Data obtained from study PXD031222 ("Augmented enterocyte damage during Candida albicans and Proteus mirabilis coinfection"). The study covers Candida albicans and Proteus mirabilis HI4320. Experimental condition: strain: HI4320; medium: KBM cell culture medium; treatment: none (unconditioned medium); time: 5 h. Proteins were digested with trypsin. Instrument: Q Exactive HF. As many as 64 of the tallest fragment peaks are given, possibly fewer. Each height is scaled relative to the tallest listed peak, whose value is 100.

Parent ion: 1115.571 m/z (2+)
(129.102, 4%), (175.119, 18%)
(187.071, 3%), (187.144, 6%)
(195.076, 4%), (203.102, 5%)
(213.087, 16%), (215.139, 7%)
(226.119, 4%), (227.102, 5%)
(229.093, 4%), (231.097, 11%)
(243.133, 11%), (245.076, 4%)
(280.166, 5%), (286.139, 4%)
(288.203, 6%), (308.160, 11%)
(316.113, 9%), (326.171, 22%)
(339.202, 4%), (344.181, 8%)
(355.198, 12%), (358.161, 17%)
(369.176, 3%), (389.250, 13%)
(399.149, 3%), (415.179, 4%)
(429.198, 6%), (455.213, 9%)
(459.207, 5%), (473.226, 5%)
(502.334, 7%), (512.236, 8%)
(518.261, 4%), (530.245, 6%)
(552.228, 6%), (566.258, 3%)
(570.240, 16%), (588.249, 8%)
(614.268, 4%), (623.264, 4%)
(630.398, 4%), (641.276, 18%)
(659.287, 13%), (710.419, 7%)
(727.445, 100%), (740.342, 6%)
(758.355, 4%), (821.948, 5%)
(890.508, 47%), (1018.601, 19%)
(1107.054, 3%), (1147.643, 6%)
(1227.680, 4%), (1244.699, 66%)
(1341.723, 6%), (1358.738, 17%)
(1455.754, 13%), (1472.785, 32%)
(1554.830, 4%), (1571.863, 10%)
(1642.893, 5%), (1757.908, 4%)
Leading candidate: ETLEDAVNNPEKYPQLTIR
Certainty: firm, 99%
Molecular formula: C97H156N26O34
Bonds covered: 17 of 18
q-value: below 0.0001
Order taken from the database: E1-T2
Matched peaks:
175.12	y(1)
288.20	y(2)
389.25	y(3)
502.33	y(4)
630.40	y(5)
727.45	y(6)
890.51	y(7)
1018.60	y(8)
1147.64	y(9)
1244.70	y(10)
1358.74	y(11)
1472.79	y(12)
1571.86	y(13)
1642.89	y(14)
821.95	y(14) 2+
1757.91	y(15)
231.10	b(2)
344.18	b(3)
473.23	b(4)
588.25	b(5)
659.29	b(6)
758.36	b(7)
710.42	y(6)-NH3
1227.68	y(10)-NH3
1341.72	y(11)-NH3
1455.75	y(12)-NH3
1554.83	y(13)-NH3
213.09	b(2)-H2O
326.17	b(3)-H2O
455.21	b(4)-H2O
570.24	b(5)-H2O
641.28	b(6)-H2O
740.34	b(7)-H2O
203.10	a(2)
1107.05	prec-NH3 2+
187.07	internal DA
187.14	internal TL-CO
215.14	internal TL
226.12	internal PQ
227.10	internal PE
229.09	internal NN
243.13	internal LE
245.08	internal ED
286.14	internal DAV
316.11	internal EDA
339.20	internal PQL
355.20	internal PEK
358.16	internal LED
415.18	internal EDAV
429.20	internal LEDA
459.21	internal TLED
518.26	internal PEKY